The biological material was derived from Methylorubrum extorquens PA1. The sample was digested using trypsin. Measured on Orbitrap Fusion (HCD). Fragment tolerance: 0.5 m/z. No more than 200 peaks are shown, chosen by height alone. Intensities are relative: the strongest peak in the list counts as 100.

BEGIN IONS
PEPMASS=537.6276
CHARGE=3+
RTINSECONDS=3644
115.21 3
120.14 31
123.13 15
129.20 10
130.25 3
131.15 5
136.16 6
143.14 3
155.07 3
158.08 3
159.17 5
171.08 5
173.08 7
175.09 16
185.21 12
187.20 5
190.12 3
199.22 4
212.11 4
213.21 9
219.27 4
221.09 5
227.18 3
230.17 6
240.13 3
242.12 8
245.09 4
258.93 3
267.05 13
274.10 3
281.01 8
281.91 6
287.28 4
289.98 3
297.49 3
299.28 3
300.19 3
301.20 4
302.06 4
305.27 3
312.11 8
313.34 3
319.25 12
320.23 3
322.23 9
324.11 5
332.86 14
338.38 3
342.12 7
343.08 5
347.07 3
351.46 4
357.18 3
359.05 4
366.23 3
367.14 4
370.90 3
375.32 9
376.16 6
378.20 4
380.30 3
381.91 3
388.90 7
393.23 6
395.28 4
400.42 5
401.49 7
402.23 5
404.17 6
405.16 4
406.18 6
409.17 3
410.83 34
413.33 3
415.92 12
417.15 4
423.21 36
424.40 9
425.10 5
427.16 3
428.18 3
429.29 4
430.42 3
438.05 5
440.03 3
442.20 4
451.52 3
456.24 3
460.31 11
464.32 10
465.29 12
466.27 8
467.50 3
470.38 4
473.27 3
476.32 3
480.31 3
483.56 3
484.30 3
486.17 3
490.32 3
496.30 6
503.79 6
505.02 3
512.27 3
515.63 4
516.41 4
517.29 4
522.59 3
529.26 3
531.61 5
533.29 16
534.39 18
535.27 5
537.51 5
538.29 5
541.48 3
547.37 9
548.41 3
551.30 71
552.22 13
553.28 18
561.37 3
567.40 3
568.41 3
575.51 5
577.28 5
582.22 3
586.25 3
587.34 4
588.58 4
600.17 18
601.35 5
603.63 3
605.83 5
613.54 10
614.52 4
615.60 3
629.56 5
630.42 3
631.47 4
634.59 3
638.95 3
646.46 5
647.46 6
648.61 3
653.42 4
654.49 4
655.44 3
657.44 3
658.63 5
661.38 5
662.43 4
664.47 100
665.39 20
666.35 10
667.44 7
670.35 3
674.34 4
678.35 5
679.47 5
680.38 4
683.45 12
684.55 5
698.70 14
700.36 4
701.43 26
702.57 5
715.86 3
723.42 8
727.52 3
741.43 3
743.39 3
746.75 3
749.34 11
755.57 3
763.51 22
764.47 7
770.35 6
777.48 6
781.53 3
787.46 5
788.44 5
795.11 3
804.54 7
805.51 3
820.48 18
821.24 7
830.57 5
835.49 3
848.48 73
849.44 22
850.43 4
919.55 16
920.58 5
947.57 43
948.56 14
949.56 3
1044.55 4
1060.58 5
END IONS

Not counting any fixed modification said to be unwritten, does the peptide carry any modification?
Negative.

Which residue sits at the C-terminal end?
Arginine, symbol R.

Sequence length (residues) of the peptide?
14 residues in total.

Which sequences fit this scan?
ASLRGDTFVLQTFR - 99%

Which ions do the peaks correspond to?
* 120.14 = imm. F
* 159.17 = b2
* 175.09 = y1
* 322.23 = y2
* 332.86 = y5(2+)
* 415.92 = b8-18(2+)
* 423.21 = y3
* 424.40 = y3+i
* 465.29 = b9-18(2+)
* 533.29 = y4-18
* 534.39 = y4-17
* 535.27 = y4-17+i
* 551.30 = y4
* 552.22 = y4+i
* 664.47 = y5
* 665.39 = y5+i
* 701.43 = b7
* 702.57 = b7+i
* 763.51 = y6
* 764.47 = y6+i
* 848.48 = b8
* 849.44 = b8+i
* 947.57 = b9
* 948.56 = b9+i
* 1060.58 = b10

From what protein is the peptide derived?
Fdh4A (fdh4A, A9QH35), residues 641 to 654 (other genes whose proteins hold it: 2).

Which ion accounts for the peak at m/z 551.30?
The ion y4 gives the peak at m/z 551.30; it corresponds to the last 4 residues (QTFR), charge 1+.